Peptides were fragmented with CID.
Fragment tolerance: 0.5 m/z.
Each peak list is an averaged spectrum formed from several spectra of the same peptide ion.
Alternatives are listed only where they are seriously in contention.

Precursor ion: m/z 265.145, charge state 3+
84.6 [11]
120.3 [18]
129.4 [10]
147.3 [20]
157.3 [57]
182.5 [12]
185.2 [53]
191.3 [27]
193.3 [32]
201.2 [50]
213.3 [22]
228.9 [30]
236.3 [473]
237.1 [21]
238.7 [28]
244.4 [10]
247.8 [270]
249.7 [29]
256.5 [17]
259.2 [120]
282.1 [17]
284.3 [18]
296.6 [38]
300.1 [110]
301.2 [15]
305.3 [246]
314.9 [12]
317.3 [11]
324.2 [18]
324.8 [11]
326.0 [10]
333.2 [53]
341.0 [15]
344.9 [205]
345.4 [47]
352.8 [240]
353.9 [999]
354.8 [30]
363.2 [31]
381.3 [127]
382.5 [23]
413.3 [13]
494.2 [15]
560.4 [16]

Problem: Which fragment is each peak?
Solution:
381.3: y3
191.3: y3++
247.8: y4++
305.3: y5++
353.9: y6++
236.3: y6+++
185.2: b2
300.1: b3
363.2: y3-H2O
344.9: y6-H2O++
157.3: a2
259.2: precursor-H2O+++

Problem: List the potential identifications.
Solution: SPDIPHK 99%

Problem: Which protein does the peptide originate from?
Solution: Peptidyl-lysine N-acetyltransferase PatZ (patZ, P76594), residues 526 to 532.

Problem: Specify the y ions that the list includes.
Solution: y3, y4, y5 and y6.

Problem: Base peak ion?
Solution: m/z 353.9 represents y6++, namely the last 6 residues (PDIPHK), charge 2+.